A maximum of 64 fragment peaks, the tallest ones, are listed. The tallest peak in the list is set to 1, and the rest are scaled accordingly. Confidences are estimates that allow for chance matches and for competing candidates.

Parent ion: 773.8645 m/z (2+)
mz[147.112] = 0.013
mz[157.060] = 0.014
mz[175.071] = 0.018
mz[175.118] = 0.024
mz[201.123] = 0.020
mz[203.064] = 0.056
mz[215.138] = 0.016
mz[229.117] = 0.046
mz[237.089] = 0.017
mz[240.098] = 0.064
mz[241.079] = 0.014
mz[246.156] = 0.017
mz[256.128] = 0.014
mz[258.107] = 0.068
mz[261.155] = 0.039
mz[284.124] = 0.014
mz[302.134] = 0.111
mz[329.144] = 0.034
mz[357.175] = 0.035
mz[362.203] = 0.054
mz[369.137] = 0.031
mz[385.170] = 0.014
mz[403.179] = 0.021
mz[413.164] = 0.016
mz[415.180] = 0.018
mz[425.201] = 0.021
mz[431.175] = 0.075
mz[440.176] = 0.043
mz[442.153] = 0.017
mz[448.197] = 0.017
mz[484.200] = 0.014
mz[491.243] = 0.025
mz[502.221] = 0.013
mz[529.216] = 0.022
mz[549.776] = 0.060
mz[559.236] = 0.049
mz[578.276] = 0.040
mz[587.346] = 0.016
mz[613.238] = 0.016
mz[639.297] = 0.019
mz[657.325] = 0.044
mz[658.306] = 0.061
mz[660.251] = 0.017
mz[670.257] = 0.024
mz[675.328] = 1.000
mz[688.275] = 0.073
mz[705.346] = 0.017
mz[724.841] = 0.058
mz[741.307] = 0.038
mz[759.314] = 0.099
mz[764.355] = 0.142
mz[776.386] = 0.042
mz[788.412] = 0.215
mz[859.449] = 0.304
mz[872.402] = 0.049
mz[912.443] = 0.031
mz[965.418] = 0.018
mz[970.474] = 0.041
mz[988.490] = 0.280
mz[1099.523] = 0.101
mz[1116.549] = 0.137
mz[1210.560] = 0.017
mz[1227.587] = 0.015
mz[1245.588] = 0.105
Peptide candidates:
1. SDVEQEALPSETNK | almost certain, 99%
Mods: none
Calculated monoisotopic mass: 1545.7158 Da
Mass error: -0.9 ppm
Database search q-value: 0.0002
Observed mass: 1545.714 Da
Peak identities: {"y1": 147.112, "a2": 175.071, "int VE-CO": 201.123, "b2": 203.064, "int VE": 229.117, "int EQ-H2O": 240.098, "int EQ": 258.107, "y2": 261.155, "b3-H2O": 284.124, "b3": 302.134, "int QEA": 329.144, "int VEQ": 357.175, "y3": 362.203, "a4": 403.179, "b4-H2O": 413.164, "int PSET": 415.180, "b4": 431.175, "y4": 491.243, "y10-H2O++": 549.776, "b5": 559.236, "y5": 578.276, "y6-NH3": 658.306, "y6": 675.328, "b6": 688.275, "b7-H2O": 741.307, "b7": 759.314, "y7": 788.412, "y8": 859.449, "b8": 872.402, "y9-H2O": 970.474, "y9": 988.490, "y10-NH3": 1099.523, "y10": 1116.549, "y11-H2O": 1227.587, "y11": 1245.588}

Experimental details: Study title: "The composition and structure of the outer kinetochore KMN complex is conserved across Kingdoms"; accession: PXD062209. The biological source of the sample is Arabidopsis thaliana. Arabidopsis cell cultures expressing GSrhino-tagged baits; GSrhino affinity pull-down, on-bead tryptic digestion; LC-MS/MS on Q Exactive; NSAF-based filtering against a control AP-MS dataset. The sample: material: cell suspension culture; extract: GSrhino affinity purification, on-bead digest. The proteins were cleaved with trypsin. Acquisition was done on Q Exactive.